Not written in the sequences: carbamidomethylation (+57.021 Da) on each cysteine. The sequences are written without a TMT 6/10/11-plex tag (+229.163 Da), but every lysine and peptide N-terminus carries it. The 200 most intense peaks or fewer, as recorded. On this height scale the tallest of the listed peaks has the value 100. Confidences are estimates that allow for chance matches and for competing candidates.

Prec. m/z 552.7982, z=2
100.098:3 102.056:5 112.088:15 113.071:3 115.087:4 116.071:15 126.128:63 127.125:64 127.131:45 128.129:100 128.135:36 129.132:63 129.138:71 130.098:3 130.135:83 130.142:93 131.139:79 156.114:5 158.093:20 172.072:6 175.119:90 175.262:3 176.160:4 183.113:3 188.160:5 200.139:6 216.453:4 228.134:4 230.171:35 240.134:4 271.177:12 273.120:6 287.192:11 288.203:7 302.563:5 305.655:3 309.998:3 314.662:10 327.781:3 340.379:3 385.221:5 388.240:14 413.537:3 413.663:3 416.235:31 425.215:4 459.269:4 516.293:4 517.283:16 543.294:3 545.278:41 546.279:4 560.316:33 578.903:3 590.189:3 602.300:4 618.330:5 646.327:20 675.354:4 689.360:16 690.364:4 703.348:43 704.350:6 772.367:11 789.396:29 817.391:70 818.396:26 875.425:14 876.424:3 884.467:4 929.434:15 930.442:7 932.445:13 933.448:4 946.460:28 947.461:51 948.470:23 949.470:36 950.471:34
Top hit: GEETGNIR
ID confidence: very high
Chemical formula: C42[13C]4H78N13[15N]O17 | Theoretical neutral mass: 1103.5774 Da | Precursor error: +4.0 ppm | Share of listed intensity explained: 79% | Cleavages seen: 7 of 7 | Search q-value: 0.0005 | Protein match: Phosphatidylinositol 3,4,5-trisphosphate 5-phosphatase 2 (Inppl1, Q6P549) | Position in protein: 861-868 | Organism: Mus musculus | Order not shown by the fragments: none
Annotation:
175.119 y1
288.203 y2
459.269 y4
560.316 y5
689.360 y6
287.192 b1
416.235 b2
545.278 b3
646.327 b4
703.348 b5
817.391 b6
158.093 y1-NH3
271.177 y2-NH3
385.221 y3-NH3
543.294 y5-NH3
388.240 a2
517.283 a3
618.330 a4
675.354 a5
789.396 a6
172.072 internal GN
200.139 internal NI-CO
228.134 internal NI
273.120 internal TGN
102.056 imm. E
112.088 imm. R-NH3
230.171 intact tag
126.128 tag reporter
127.125 tag reporter
127.131 tag reporter
128.129 tag reporter
128.135 tag reporter
129.132 tag reporter
129.138 tag reporter
130.135 tag reporter
130.142 tag reporter
131.139 tag reporter
546.279 b3 13C
690.364 y6 13C
704.350 b5 13C
818.396 b6 13C

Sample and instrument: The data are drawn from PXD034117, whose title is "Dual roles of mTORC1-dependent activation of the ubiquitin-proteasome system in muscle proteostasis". Organism of origin: Mus musculus. Digestion: trypsin. Mass spectrometer used: Q Exactive HF.